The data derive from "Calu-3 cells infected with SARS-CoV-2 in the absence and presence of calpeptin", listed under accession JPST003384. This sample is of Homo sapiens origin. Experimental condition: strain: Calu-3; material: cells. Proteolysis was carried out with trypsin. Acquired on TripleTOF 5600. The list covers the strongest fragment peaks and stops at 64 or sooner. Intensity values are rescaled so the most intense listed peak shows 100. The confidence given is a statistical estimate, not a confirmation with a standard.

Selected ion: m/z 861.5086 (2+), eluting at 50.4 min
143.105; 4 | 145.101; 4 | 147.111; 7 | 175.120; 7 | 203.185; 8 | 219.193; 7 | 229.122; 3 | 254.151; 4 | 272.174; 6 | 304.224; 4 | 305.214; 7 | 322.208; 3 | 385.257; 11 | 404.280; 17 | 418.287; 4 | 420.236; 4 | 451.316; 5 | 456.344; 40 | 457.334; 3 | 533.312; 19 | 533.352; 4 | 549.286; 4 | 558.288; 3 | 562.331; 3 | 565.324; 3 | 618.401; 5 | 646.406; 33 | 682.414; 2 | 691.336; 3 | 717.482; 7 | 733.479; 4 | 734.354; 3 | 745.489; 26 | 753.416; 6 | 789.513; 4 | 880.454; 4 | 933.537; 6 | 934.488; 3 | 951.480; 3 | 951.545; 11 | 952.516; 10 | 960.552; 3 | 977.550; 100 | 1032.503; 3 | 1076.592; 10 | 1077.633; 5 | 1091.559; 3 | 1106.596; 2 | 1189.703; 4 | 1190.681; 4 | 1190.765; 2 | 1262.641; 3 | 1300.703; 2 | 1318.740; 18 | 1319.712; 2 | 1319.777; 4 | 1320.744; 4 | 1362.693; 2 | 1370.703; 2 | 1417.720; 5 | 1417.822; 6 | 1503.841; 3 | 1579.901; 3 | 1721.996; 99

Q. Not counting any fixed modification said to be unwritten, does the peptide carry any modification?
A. Yes, specifically an iTRAQ 8-plex tag on the N-terminus.

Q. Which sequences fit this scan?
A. (itraq8)-VELVPPTPAEIPR
Probability correct: 99%

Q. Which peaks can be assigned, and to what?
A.
ion	m/z
y1	175.120
y2	272.174
cleaved tag	305.214
y3	385.257
b1	404.280
b3	646.406
a4	717.482
b4	745.489
y9	977.550
y11	1189.703
y12	1318.740
b10-18	1319.777

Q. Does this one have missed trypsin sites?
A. None.

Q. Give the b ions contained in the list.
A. b1, b3 and b4.